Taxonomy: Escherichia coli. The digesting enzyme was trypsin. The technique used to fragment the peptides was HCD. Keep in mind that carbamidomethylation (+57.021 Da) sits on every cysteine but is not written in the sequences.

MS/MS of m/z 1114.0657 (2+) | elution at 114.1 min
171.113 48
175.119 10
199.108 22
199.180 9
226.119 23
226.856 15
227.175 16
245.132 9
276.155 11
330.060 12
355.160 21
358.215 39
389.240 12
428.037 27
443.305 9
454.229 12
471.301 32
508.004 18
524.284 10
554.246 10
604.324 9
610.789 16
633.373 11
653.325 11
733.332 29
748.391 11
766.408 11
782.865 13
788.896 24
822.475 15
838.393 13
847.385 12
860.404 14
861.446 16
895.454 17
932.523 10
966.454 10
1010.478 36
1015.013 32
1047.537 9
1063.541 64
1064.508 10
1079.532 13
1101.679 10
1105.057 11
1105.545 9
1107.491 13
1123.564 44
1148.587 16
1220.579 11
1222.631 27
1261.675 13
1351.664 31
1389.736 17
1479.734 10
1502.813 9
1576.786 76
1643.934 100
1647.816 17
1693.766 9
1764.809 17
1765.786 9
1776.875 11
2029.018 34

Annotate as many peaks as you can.
y2 276.155
y3 389.240
y6 748.391
y9 1047.537
y10 1148.587
y11 1261.675
y12 1389.736
y13 1502.813
y19 2029.018
y19++ 1015.013
y20++ 1063.541
b2 199.108
b9 838.393
b10 966.454
b11 1079.532
b15 1479.734
a2 171.113
p-H2O++ 1105.057
p-NH3++ 1105.545
internal PGA 226.119
internal MLI 358.215

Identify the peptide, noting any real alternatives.
* TPPGAGDEIQLTDAIDMLIEK: 99%

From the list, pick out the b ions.
b2, b9, b10, b11 and b15.

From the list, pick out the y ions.
y2, y3, y6, y9, y10, y11, y12, y13, y19 and y20.

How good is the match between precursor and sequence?
By calculation the m/z is 1114.0618, which means an error of +3.5 ppm.